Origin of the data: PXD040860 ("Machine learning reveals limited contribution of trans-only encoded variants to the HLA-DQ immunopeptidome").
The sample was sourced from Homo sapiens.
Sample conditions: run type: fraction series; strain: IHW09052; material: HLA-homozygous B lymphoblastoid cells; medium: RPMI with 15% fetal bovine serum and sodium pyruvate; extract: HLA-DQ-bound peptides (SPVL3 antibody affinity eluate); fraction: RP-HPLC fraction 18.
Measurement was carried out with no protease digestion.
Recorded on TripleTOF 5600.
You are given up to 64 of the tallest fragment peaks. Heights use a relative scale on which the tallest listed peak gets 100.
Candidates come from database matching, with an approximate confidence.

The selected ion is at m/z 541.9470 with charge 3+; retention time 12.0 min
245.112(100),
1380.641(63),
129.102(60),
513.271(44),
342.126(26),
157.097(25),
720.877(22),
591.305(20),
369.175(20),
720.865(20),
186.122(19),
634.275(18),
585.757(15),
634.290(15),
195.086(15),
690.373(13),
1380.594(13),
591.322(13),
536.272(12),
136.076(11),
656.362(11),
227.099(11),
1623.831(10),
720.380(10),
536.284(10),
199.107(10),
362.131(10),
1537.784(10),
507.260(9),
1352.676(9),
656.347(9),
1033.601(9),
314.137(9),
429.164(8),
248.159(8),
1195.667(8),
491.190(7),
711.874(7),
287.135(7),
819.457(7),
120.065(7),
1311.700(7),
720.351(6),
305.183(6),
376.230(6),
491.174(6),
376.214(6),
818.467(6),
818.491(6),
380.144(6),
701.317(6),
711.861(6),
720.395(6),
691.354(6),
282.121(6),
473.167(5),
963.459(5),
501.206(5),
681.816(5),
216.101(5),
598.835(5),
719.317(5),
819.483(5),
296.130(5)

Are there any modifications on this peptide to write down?
Nope.

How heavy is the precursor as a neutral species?
The m/z less the proton mass (1.00728), all multiplied by 3, is 1622.819 Da.

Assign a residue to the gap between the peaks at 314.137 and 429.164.
Observed difference: 115.027. Matching residue: aspartate (D). Residue mass: 115.027.

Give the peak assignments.
120.07 -> y1 | 136.08 -> imm(Y) | 157.10 -> a2 | 248.16 -> y2 | 296.13 -> b3-H2O | 305.18 -> y3 | 314.14 -> b3 | 376.21 -> y4 | 429.16 -> b4 | 536.27 -> prec-NH3+++ | 591.31 -> y6 | 690.37 -> y7 | 711.86 -> y13-NH3++ | 720.38 -> y13++ | 818.47 -> y8 | 819.48 -> y8 isotope | 1195.67 -> y11 | 1623.83 -> prec

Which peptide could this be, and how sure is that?
SPEDYTLKVSQAGKT
Posterior probability: 99%

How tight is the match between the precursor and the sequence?
The theoretical m/z is 541.9457, which gives an error of +2.5 ppm.